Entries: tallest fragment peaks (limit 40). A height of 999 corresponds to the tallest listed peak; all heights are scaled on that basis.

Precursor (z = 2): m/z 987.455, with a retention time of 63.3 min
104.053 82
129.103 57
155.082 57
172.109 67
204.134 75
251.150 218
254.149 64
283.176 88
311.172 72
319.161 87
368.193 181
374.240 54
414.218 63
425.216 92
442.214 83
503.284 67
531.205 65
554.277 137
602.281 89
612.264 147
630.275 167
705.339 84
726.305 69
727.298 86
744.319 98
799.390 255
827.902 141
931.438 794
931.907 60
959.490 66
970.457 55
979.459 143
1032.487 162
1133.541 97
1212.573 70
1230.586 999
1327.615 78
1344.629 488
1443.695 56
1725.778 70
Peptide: GMMGPGVNPTTPESDENLK, 0.99
Mods: none | Matched intensity: 78% | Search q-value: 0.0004 | Protein match: Rho guanine nucleotide exchange factor 33 (Arhgef33, Q8BW86) | Taxon: Mus musculus | Observed mass: 1972.895 Da | Order taken from the database: G1-M3, P5-G6, P12-E13, S14-D15, N17-K19
Fragment ions: y3 374.24, y4 503.28, y6 705.34, y8 931.44, y9 1032.49, y10 1133.54, y11 1230.59, y12 1344.63, y13 1443.70, y15²⁺ 799.39, y16²⁺ 827.90, b6 531.21, b7 630.28, b8 744.32, y1-H2O 129.10, y11-H2O 1212.57, y12-NH3 1327.62, b7-H2O 612.26, b8-H2O 726.31, b8-NH3 727.30, a7 602.28, GP internal 155.08, PGV internal 254.15, VNP internal 311.17, PGVN internal 368.19, M immonium 104.05

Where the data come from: The material is from Mus musculus. The sample: strain: C57BL/10J; extract: SDS lysate, MED FASP LysC and trypsin digest. Protein digestion was performed with trypsin. The spectra come from Q Exactive HF, and fragmentation was by HCD.